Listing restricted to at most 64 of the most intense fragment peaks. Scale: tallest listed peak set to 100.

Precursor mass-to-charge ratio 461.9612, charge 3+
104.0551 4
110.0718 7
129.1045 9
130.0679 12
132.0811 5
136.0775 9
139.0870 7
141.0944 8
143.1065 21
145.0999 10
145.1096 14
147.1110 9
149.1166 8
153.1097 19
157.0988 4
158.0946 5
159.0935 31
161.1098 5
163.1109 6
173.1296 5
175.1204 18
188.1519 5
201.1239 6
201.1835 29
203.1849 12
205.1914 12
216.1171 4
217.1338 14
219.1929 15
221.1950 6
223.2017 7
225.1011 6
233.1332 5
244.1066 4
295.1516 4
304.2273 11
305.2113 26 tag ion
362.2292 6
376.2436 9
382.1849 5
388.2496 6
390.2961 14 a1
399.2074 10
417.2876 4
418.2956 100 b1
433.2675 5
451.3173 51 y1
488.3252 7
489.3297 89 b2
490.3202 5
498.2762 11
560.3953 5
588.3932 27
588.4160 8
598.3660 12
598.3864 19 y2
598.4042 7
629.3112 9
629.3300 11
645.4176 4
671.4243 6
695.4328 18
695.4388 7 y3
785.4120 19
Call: (+304.21)-LAVTPFK(+304.21) (prob. 0.99)
Modifications: an iTRAQ 8-plex tag on the N-terminus and an iTRAQ 8-plex tag on K7; Matched intensity: 36%; Backbone bonds with an ion: 5 of 6; Protein: Thymopoietin (TMPO, A0ABI7Z603); Location: 667-673

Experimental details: The sample comes from Felis catus. The sample: time: 7 days post-infection. The proteins had been digested by trypsin. The mass spectrometer used for acquisition was TripleTOF 5600.